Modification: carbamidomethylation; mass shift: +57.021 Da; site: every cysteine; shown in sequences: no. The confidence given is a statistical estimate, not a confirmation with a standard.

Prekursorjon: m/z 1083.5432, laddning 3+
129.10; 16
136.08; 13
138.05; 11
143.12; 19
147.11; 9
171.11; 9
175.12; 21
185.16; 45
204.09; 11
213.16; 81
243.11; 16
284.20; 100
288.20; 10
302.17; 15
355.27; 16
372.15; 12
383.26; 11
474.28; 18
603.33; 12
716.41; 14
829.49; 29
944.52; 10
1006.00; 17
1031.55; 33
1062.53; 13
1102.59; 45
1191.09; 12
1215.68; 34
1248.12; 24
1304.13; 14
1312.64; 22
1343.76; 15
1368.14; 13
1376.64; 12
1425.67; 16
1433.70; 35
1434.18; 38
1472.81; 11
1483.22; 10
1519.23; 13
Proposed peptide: VLAVNQENEQLMEDYEKLASDLLEWIR (very strong, 99%)
Formula: C143H226N36O48S; Calculated monoisotopic mass: 3247.6071 Da; Matched intensity: 87%; Backbone bonds with an ion: 21 of 26; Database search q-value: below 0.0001; From protein: Alpha-actinin-1 (Actn1, Q7TPR4); Observed mass: 3247.608 Da
Assigned peaks: 136.08 (Y immonium) | 143.12 (internal AV-CO) | 171.11 (internal AV) | 175.12 (y1) | 185.16 (a2) | 213.16 (b2) | 243.11 (internal NQ) | 284.20 (b3) | 288.20 (y2) | 302.17 (y4++) | 355.27 (a4) | 372.15 (internal NQE) | 383.26 (b4) | 474.28 (y3) | 603.33 (y4) | 716.41 (y5) | 829.49 (y6) | 944.52 (y7) | 1006.00 (y16++) | 1031.55 (y8) | 1062.53 (y17++) | 1102.59 (y9) | 1191.09 (y19++) | 1215.68 (y10) | 1248.12 (y20++) | 1304.13 (y21-NH3++) | 1312.64 (y21++) | 1343.76 (y11) | 1368.14 (y22-NH3++) | 1376.64 (y22++) | 1433.70 (y23++) | 1472.81 (y12) | 1483.22 (y24++)

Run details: The sample is from Mus musculus. Recorded for this sample: genotype: wild type; material: spleen; extract: integral membrane fraction (carbonate-extracted); time: adult. Peptides were produced with trypsin as the protease.